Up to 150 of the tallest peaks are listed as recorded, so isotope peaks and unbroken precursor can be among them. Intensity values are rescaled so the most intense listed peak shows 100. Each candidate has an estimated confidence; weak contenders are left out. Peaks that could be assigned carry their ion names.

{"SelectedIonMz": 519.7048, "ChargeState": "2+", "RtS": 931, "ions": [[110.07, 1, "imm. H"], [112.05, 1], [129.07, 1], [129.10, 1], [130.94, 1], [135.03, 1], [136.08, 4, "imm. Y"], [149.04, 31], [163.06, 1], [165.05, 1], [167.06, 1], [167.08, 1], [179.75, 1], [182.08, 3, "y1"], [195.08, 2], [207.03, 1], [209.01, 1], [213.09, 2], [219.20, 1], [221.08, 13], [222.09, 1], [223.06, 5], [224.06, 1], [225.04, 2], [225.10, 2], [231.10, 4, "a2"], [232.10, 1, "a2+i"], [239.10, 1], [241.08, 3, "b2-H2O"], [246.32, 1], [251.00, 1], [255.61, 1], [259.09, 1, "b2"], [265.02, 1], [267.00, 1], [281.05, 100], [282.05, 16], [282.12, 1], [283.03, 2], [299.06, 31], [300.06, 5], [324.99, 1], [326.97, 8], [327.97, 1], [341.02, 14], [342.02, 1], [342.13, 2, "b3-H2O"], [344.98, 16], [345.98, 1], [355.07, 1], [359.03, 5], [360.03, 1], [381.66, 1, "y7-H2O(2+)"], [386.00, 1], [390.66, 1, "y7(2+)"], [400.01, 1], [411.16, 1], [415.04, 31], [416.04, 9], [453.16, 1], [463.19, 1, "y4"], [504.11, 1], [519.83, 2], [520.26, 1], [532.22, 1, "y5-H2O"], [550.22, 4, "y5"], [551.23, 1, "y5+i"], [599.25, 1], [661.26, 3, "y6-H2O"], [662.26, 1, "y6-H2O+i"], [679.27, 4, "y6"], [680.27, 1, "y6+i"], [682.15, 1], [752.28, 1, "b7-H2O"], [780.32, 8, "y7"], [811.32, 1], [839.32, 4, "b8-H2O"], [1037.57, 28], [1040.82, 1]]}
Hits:
1. EETESHGSY: 90%
Modified residues: none; Elemental formula: C42H59N11O20; Theoretical neutral mass: 1037.3938 Da; Explained intensity: 11%; Bonds covered: 5 of 8; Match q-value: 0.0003; Neutral mass: 1037.395 Da

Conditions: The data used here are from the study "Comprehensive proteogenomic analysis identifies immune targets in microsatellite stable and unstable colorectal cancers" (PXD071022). Organism of origin: Homo sapiens. Sample conditions: material: primary tumor tissue (sigmoid colon); clinical group: colon adenocarcinoma; extract: HLA class I peptides (W6/32 immunoprecipitation). Data were acquired on peptides that had not been treated with a protease. Instrument: Orbitrap Ascend.